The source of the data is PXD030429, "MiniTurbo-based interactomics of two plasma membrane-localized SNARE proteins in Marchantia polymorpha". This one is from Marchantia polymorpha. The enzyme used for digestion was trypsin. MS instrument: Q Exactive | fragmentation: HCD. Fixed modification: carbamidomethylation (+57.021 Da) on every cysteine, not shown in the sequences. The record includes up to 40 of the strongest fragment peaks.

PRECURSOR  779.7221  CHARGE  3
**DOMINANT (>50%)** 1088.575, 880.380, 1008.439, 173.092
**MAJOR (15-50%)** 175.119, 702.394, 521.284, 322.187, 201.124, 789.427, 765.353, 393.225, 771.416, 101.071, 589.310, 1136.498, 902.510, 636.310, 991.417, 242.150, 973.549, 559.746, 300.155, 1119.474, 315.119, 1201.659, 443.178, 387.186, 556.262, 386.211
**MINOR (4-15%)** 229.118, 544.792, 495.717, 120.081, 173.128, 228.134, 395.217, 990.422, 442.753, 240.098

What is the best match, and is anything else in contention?
GRVFEISLADLQQDEDQAFR, probability 0.99

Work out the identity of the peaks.
175.119 → y1
322.187 → y2
393.225 → y3
521.284 → y4
636.310 → y5
765.353 → y6
880.380 → y7
1008.439 → y8
1136.498 → y9
589.310 → b5
702.394 → b6
789.427 → b7
395.217 → b7²⁺
902.510 → b8
973.549 → b9
1088.575 → b10
544.792 → b10²⁺
1201.659 → b11
990.422 → y8-H2O
991.417 → y8-NH3
495.717 → y8-H2O²⁺
1119.474 → y9-NH3
559.746 → y9-H2O²⁺
771.416 → b7-H2O
386.211 → b7-H2O²⁺
442.753 → b8-H2O²⁺
173.128 → IS-CO internal
201.124 → IS internal
229.118 → DL internal
242.150 → LQ internal
300.155 → LAD internal
387.186 → SLAD internal
101.071 → immonium Q
120.081 → immonium F

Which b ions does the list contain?
b5, b6, b7, b8, b9, b10 and b11.